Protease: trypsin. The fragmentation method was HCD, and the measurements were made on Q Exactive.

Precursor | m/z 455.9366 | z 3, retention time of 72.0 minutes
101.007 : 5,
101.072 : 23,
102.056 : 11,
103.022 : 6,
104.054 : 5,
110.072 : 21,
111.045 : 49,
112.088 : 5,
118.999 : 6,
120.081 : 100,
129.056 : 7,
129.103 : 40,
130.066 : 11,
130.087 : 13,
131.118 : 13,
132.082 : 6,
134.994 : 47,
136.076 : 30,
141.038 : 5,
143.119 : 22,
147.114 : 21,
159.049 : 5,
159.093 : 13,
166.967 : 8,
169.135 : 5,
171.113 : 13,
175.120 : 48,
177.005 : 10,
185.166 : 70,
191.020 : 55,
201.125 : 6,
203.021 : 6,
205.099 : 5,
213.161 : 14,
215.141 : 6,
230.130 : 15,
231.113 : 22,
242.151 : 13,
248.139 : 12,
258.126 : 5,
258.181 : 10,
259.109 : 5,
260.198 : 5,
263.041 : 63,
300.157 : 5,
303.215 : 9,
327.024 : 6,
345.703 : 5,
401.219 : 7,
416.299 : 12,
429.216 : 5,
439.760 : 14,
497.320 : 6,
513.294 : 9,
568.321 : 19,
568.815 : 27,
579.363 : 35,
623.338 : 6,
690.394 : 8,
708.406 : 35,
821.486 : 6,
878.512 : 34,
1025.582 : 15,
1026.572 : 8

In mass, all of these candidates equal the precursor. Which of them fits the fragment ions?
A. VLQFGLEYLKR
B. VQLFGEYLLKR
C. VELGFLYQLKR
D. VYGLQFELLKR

Answer A: VLQFGLEYLKR. The b and y ions that match come to 11 for A, 8 for B, 3 for C and 3 for D.

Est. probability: 99%
Peak assignments: 101.072 is imm Q, 102.056 is imm E, 112.088 is imm R-NH3, 120.081 is imm F, 136.076 is imm Y, 143.119 is int(GL-CO), 171.113 is int(GL), 175.120 is y1, 185.166 is a2, 205.099 is int(FG), 213.161 is b2, 242.151 is int(LQ), 300.157 is int(GLE), 303.215 is y2, 345.703 is y5-H2O++, 416.299 is y3, 439.760 is y7++, 513.294 is y8++, 568.321 is y9-H2O++, 568.815 is y9-NH3++, 579.363 is y4, 690.394 is y5-H2O, 708.406 is y5, 821.486 is y6, 878.512 is y7, 1025.582 is y8